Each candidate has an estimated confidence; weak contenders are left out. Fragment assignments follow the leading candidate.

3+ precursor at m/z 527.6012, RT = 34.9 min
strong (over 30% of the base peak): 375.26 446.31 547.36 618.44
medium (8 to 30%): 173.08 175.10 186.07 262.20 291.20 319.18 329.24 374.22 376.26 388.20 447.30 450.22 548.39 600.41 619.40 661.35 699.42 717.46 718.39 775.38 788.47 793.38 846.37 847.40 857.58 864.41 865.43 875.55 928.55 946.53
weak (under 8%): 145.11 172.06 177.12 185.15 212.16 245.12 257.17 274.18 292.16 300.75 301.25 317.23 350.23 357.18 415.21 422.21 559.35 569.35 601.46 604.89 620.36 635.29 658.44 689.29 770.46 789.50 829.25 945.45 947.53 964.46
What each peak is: 175.10 -> y1, 262.20 -> y2, 375.26 -> y3, 446.31 -> y4, 547.36 -> y5, 274.18 -> y5^2, 618.44 -> y6, 717.46 -> y7, 788.47 -> y8, 875.55 -> y9, 946.53 -> y10, 172.06 -> b3, 319.18 -> b4, 450.22 -> b5, 635.29 -> b7, 793.38 -> b9, 864.41 -> b10, 245.12 -> y2-NH3, 357.18 -> y3-H2O, 600.41 -> y6-H2O, 699.42 -> y7-H2O, 770.46 -> y8-H2O, 928.55 -> y10-H2O, 689.29 -> b8-NH3, 775.38 -> b9-H2O, 388.20 -> b9-H2O^2, 846.37 -> b10-H2O, 945.45 -> b11-H2O, 559.35 -> b13-H2O^2, 291.20 -> a4, 422.21 -> a5, 376.26 -> y3 isotope, 447.30 -> y4 isotope, 548.39 -> y5 isotope, 619.40 -> y6 isotope, 718.39 -> y7 isotope, 789.50 -> y8 isotope, 865.43 -> b10 isotope, 947.53 -> y10 isotope
Best match: GGGFMGQASAVATAISR
Confidence: secure, 99%
Modified residues: none | Molecular formula: C66H109N21O22S | Share of listed intensity explained: 78% | Backbone bonds with an ion: 13 of 16 | Species: Nitrosopumilus maritimus | Measured neutral mass: 1579.782 Da | Residues the ladder does not order: G6-Q7

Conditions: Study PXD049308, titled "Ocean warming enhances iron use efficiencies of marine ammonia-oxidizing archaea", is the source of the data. The biological material was derived from Nitrosopumilus maritimus SCM1. Recorded for this sample: strain: SCM1; material: whole cells; medium: trace metal clean medium with 1 mM ammonia. Protease for the digest: trypsin. Run on Orbitrap Fusion. Fragments were measured at unit resolution, so match them within 0.5 m/z.